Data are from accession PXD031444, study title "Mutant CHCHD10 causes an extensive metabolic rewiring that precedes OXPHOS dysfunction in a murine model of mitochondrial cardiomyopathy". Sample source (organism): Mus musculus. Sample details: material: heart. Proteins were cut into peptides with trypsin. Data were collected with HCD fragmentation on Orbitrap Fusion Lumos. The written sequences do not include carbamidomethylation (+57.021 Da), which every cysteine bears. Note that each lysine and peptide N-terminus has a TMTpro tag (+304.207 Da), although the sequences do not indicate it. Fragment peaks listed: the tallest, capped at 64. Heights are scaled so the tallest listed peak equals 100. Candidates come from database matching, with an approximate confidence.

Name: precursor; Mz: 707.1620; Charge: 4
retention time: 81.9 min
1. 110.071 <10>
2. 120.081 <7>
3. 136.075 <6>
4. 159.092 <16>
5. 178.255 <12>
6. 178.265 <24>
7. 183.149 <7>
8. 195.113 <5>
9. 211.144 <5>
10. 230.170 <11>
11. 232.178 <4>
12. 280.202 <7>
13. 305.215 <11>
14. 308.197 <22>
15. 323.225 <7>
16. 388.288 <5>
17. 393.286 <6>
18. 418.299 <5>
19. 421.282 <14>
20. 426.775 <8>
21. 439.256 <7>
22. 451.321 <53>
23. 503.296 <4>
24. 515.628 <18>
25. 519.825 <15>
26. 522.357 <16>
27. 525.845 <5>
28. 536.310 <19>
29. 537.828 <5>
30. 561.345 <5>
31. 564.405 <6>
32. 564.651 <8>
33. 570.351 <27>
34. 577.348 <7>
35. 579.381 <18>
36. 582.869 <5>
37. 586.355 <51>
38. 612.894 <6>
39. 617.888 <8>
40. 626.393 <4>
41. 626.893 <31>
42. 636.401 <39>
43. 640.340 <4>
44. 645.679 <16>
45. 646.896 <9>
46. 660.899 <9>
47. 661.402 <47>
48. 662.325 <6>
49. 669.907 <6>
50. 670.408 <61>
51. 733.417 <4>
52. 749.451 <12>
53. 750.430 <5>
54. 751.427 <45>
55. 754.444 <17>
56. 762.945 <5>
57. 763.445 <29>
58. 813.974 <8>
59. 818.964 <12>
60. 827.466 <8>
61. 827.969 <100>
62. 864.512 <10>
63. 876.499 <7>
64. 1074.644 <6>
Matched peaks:
827.97  b9++
670.41  b7++
451.32  y1
586.36  y9++
661.40  b7-H2O++
751.43  y5
636.40  y4
626.89  b6++
763.45  b8++
570.35  b5++
308.20  PPL internal
536.31  PPLID internal
579.38  y3
754.44  b8-H2O++
522.36  y2
159.09  immonium W
519.83  b4++
421.28  PPLI internal
818.96  b9-H2O++
305.22  intact tag
864.51  y6
617.89  b6-H2O++
426.78  b2++
183.15  PL-CO internal
439.26  PLID internal
876.50  b10++
577.35  y9-H2O++
1074.64  y8
537.83  y8++
195.11  PP internal
211.14  PL internal
561.35  b5-H2O++
733.42  y5-H2O
Possible sequences:
- KDSVTLSWEPPLIDGGAK: 99%
PTMs: only the fixed ones | Elemental formula: C110[13C]21H212N24[15N]6O37 | Theoretical neutral mass: 2824.6156 Da | Matched intensity: 75% | Bonds covered: 14 of 17 | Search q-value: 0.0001 | Source protein: Titin (Ttn, A2ASS6) | Location: 27001-27018 | Protein's organism: Mus musculus | Measured neutral mass: 2824.619 Da | Residues whose order the peaks leave open: K1-D2, S3-V4, P11-L12